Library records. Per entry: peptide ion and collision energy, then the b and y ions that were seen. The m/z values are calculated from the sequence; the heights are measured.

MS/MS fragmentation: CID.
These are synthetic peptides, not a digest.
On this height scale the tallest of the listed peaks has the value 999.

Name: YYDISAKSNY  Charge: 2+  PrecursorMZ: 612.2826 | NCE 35
```text
182.0812 = 20 y1
296.1241 = 20 y2
327.1339 = 280 b2
383.1561 = 40 y3
391.7058 = 40 y7²⁺
442.1609 = 559 b3
464.7242 = 50 b8²⁺
511.2511 = 240 y4
521.7457 = 150 b9²⁺
530.7509 = 80 y9²⁺
555.2449 = 370 b4
582.2882 = 340 y5
642.2770 = 100 b5
669.3203 = 999 y6
713.3141 = 110 b6
782.4043 = 290 y7
841.4091 = 80 b7
897.4312 = 939 y8
928.4411 = 40 b8
1042.4840 = 130 b9
1060.4945 = 40 y9
```

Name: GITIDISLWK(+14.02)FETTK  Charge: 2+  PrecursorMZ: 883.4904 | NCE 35
```text
272.1605 = 50 b3
349.2082 = 130 y3
385.2445 = 10 b4
477.2582 = 40 y7²⁺
478.2508 = 70 y4
500.2715 = 120 b5
533.8002 = 30 y8²⁺
571.3344 = 30 b10²⁺
577.3162 = 50 y9²⁺
613.3555 = 90 b6
625.3192 = 220 y5
633.8583 = 260 y10²⁺
644.8687 = 30 b11²⁺
691.3718 = 160 y11²⁺
700.3876 = 60 b7
709.3900 = 20 b12²⁺
747.9138 = 450 y12²⁺
767.4298 = 380 y6
798.4376 = 929 y13²⁺
810.4376 = 40 b14²⁺
813.4716 = 90 b8
854.9796 = 50 y14²⁺
953.5091 = 609 y7
999.5510 = 60 b9
1066.5931 = 350 y8
1153.6252 = 999 y9
1266.7092 = 390 y10
1288.7300 = 140 b11
1381.7362 = 500 y11
1417.7726 = 250 b12
1494.8203 = 90 y12
1518.8203 = 50 b13
1595.8679 = 20 y13
1619.8679 = 40 b14
```

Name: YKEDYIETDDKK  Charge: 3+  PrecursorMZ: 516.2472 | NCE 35
```text
147.1128 = 20 y1
195.6210 = 20 y3²⁺
275.2078 = 709 y2
292.1656 = 190 b2
303.6583 = 220 y5²⁺
350.1529 = 100 b5²⁺
368.1796 = 120 y6²⁺
390.2347 = 150 y3
406.6949 = 110 b6²⁺
421.2082 = 50 b3
424.7216 = 160 y7²⁺
471.2162 = 130 b7²⁺
505.2617 = 310 y4
506.2533 = 320 y8²⁺
521.7401 = 40 b8²⁺
536.2351 = 230 b4
563.7668 = 60 y9²⁺
579.2535 = 50 b9²⁺
606.3093 = 819 y5
628.2881 = 979 y10²⁺
636.7670 = 669 b10²⁺
692.3356 = 360 y11²⁺
699.2985 = 849 b5
700.8145 = 360 b11²⁺
735.3519 = 999 y6
812.3825 = 549 b6
848.4360 = 50 y7
941.4251 = 210 b7
1011.4993 = 10 y8
1157.4998 = 20 b9
1272.5266 = 30 b10
```

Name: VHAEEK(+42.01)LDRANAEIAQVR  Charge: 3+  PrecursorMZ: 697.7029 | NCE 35
```text
237.1346 = 80 b2
308.1717 = 30 b3
473.2831 = 30 y4
560.7909 = 30 b9²⁺
564.3176 = 60 y10²⁺
566.2569 = 10 b5
586.3671 = 40 y5
596.3094 = 30 b10²⁺
621.8311 = 20 y11²⁺
653.3309 = 40 b11²⁺
678.3731 = 40 y12²⁺
688.8495 = 100 b12²⁺
715.4097 = 30 y6
736.3624 = 20 b6
753.3708 = 60 b13²⁺
763.4259 = 50 y13²⁺
786.4468 = 30 y7
809.9128 = 30 b14²⁺
827.9472 = 30 y14²⁺
845.4314 = 10 b15²⁺
892.4685 = 200 y15²⁺
900.4897 = 20 y8
927.9871 = 999 y16²⁺
964.4734 = 10 b8
```

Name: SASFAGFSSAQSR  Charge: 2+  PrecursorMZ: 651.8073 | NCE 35
```text
246.1084 = 20 b3
262.1510 = 110 y2
390.2096 = 140 y3
391.6932 = 20 y7²⁺
393.1768 = 30 b4
455.7225 = 10 y9²⁺
461.2467 = 200 y4
464.2140 = 200 b5
521.2354 = 70 b6
529.2567 = 110 y10²⁺
548.2787 = 350 y5
572.7727 = 270 y11²⁺
635.3107 = 719 y6
668.3038 = 120 b7
755.3359 = 110 b8
782.3792 = 310 y7
839.4006 = 999 y8
842.3679 = 60 b9
910.4377 = 390 y9
913.4050 = 50 b10
1041.4636 = 110 b11
1057.5061 = 50 y10
1128.4956 = 40 b12
1144.5382 = 30 y11
```

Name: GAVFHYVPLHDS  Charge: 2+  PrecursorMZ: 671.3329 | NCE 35
```text
228.1343 = 40 b3
358.1357 = 200 y3
375.2027 = 10 b4
387.7003 = 20 b7²⁺
436.2267 = 20 b8²⁺
471.2198 = 40 y4
484.2352 = 230 y8²⁺
492.7687 = 20 b9²⁺
512.2616 = 190 b5
557.7695 = 140 y9²⁺
561.2982 = 300 b10²⁺
568.2725 = 819 y5
607.3036 = 80 y10²⁺
618.8116 = 629 b11²⁺
642.8222 = 290 y11²⁺
675.3250 = 80 b6
774.3933 = 999 b7
830.4043 = 210 y7
871.4461 = 40 b8
967.4632 = 160 y8
984.5302 = 450 b9
1114.5316 = 50 y9
1121.5891 = 20 b10
```

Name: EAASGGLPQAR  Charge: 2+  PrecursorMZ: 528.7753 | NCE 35
```text
175.1190 = 10 y1
201.0870 = 20 b2
246.1561 = 30 y2
272.1241 = 30 b3
359.1561 = 30 b4
374.2146 = 10 y3
393.2169 = 40 y8²⁺
416.1776 = 30 b5
428.7354 = 80 y9²⁺
471.2674 = 999 y4
473.1991 = 20 b6
584.3515 = 60 y5
586.2831 = 170 b7
641.3729 = 140 y6
698.3944 = 210 y7
785.4265 = 120 y8
856.4636 = 40 y9
```

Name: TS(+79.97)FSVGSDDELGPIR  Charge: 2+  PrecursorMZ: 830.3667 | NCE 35
```text
269.0533 = 10 b2
288.2030 = 40 y2
385.2558 = 110 y3
400.2191 = 10 y7²⁺
416.1217 = 30 b3
442.2773 = 480 y4
457.7325 = 20 y8²⁺
503.1537 = 20 b4
529.7593 = 70 y10²⁺
555.3613 = 200 y5
579.2935 = 60 y11²⁺
602.2222 = 30 b5
622.8095 = 50 y12²⁺
659.2437 = 50 b6
684.4039 = 190 y6
696.3437 = 110 y13²⁺
746.2756 = 70 b7
779.8429 = 60 y14²⁺
799.4308 = 270 y7
861.3026 = 40 b8
914.4578 = 140 y8
976.3295 = 100 b9
1001.4898 = 170 y9
1058.5112 = 999 y10
1105.3722 = 30 b10
1157.5797 = 190 y11
1218.4562 = 40 b11
1244.6117 = 140 y12
1275.4777 = 30 b12
1391.6802 = 20 y13
1485.6145 = 10 b14
```